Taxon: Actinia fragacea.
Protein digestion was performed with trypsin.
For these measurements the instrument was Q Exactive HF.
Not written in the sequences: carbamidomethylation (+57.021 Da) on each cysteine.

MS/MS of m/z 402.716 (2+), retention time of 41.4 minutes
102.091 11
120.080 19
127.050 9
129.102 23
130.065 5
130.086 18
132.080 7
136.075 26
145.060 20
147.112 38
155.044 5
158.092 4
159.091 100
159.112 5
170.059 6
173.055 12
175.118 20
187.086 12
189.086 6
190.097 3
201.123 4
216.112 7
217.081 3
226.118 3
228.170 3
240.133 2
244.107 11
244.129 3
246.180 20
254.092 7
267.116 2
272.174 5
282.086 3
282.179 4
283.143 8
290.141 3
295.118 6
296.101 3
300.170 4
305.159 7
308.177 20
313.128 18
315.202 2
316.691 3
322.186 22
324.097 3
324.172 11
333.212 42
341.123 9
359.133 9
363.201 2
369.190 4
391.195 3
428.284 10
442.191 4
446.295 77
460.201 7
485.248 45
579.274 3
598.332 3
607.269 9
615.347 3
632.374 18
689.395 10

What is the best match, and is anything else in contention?
DGWLSVK
Confidence in the match: 99%

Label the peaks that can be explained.
m/z 129.10: y1-18
m/z 130.09: y1-17
m/z 145.06: a2
m/z 147.11: y1
m/z 155.04: b2-18
m/z 159.09: immonium W
m/z 173.06: b2
m/z 201.12: internal-LS
m/z 216.11: internal-GW-28
m/z 228.17: y2-18
m/z 244.11: internal-GW
m/z 246.18: y2
m/z 272.17: internal-WL-28
m/z 300.17: internal-WL
m/z 308.18: y5-17^2
m/z 315.20: y3-18
m/z 316.69: y5^2
m/z 333.21: y3
m/z 341.12: b3-18
m/z 359.13: b3
m/z 428.28: y4-18
m/z 446.30: y4
m/z 615.35: y5-17
m/z 632.37: y5
m/z 689.40: y6

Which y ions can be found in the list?
y1, y2, y3, y4, y5 and y6.

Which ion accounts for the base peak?
m/z 159.091 = immonium W; the immonium ion of tryptophan.

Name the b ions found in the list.
b2 and b3.